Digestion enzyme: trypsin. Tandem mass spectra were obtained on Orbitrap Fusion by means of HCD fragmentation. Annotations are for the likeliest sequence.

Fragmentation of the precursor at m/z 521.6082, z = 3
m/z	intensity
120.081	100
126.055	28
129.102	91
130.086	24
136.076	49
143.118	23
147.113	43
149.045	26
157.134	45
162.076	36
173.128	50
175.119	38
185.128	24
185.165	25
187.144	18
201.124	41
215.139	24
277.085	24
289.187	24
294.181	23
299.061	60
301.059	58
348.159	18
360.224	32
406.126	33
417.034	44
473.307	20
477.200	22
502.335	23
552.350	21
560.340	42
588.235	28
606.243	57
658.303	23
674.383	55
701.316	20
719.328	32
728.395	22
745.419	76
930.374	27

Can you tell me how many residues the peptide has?
A total of 15 residues.

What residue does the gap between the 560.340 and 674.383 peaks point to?
The residue mass of asparagine (N) is 114.043, which matches the gap of 114.043.

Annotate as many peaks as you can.
147.113 y1 +K
289.187 y3 +AA
360.224 y4 +A
473.307 y5 +L
560.340 y6 +S
674.383 y7 +N
745.419 y8 +A
201.124 b2 +SI
348.159 b3 +M(+15.99)
477.200 b4 +E
606.243 b5 +E
719.328 b6 +I
129.102 y1-H2O
130.086 y1-NH3
728.395 y8-NH3
588.235 b5-H2O
701.316 b6-H2O
173.128 a2
157.134 internal LA-CO
185.128 internal LA
277.085 internal M(+15.99)E
406.126 internal M(+15.99)EE

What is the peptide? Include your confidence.
  SIM(+15.99)EEIVANSLAAAK | 99%

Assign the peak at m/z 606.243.
m/z: 606.243 | Ion: b5 | Description: the first 5 residues (SIMEE), charge 1+

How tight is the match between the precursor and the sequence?
The calculated m/z comes out at 521.6080, for an error of +0.4 ppm.

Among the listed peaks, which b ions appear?
b2, b3, b4, b5 and b6.

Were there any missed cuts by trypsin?
None were missed.